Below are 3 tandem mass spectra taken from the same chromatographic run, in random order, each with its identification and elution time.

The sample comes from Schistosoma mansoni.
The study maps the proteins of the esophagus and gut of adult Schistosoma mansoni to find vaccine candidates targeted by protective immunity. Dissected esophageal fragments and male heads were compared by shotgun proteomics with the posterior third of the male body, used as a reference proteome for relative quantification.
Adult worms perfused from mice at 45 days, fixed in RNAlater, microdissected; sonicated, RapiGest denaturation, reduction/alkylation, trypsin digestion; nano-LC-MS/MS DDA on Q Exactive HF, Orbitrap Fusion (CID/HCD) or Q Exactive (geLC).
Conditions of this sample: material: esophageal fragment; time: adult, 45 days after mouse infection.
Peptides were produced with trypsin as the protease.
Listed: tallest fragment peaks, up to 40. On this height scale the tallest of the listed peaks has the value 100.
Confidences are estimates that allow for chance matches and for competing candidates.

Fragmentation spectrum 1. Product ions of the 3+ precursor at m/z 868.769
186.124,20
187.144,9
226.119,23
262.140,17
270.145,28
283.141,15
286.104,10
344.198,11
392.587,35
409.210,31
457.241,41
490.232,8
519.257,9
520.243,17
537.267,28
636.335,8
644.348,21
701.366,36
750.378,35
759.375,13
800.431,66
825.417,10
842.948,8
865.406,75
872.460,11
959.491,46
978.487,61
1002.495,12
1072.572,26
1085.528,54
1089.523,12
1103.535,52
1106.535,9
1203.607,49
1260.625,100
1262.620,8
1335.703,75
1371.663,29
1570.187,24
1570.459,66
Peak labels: 262.140 (y2 +DK), 409.210 (y3 +F), 537.267 (y4 +Q), 636.335 (y5 +V), 750.378 (y6 +N), 865.406 (y7 +D), 978.487 (y8 +I), 1203.607 (y10 +PQ), 1260.625 (y11 +G), 186.124 (b1 +[+57.0215]-K), 457.241 (b4 +VGD), 701.366 (b6 +PF), 800.431 (b7 +V), 1002.495 (b9 +SD), 1103.535 (b10 +T), 519.257 (y4-H2O), 520.243 (y4-NH3), 1089.523 (y9-NH3), 1371.663 (y12-NH3), 1085.528 (b10-H2O), 226.119 (PQ internal), 283.141 (QGP internal), 344.198 (PFV internal), 490.232 (VQFD internal)
Ranking:
1) [+57.0215]-KVGDPFVSDTIQGPQIDNVQFDK 0.90
RT (min): 57.8

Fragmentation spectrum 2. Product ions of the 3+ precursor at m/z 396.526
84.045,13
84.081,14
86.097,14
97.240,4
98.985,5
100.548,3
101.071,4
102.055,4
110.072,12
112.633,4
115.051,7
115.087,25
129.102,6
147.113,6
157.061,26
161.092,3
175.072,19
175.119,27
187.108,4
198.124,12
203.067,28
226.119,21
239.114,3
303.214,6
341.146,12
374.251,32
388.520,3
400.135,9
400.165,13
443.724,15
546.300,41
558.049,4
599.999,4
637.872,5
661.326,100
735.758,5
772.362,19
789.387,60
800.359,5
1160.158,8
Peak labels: 175.119 (y1 +R), 303.214 (y2 +K), 374.251 (y3 +A), 546.300 (y5 +GD), 661.326 (y6 +N[+0.9840]), 789.387 (y7 +Q), 443.724 (y8^2 +P), 203.067 (b2 +SD), 772.362 (y7-NH3), 175.072 (a2), 198.124 (PQ-CO internal), 226.119 (PQ internal), 341.146 (PQN[+0.9840] internal), 84.045 (immonium Q-NH3), 84.081 (immonium K-NH3), 101.071 (immonium Q)
Ranking:
1) SDVPQN[+0.9840]GDAKR 0.99
RT (min): 15.5

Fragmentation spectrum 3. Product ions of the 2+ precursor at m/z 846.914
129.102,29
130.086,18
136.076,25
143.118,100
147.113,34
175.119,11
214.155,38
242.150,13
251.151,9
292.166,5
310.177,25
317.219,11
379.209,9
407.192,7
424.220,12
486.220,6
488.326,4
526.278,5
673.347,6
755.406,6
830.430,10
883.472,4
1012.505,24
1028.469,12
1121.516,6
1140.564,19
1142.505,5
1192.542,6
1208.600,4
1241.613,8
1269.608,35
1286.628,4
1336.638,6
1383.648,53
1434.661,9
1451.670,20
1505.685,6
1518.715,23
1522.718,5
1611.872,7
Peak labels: 147.113 (y1 +K), 310.177 (y2 +Y), 424.220 (y3 +N), 1451.670 (y11), 1522.718 (y12 +A), 242.150 (b2 +[+57.0215]-LA), 486.220 (b4 +DE), 755.406 (b6 +LR), 883.472 (b7 +Q), 1012.505 (b8 +E), 1140.564 (b9 +Q), 1269.608 (b10 +E), 1383.648 (b11 +N), 129.102 (y1-H2O), 130.086 (y1-NH3), 292.166 (y2-H2O), 407.192 (y3-NH3), 1434.661 (y11-NH3), 1505.685 (y12-NH3), 143.118 (a1), 214.155 (a2), 1241.613 (a10), 136.076 (immonium Y)
Ranking:
1) [+57.0215]-LADELRQEQENYK 0.85
2) anything else 0.15
RT (min): 32.4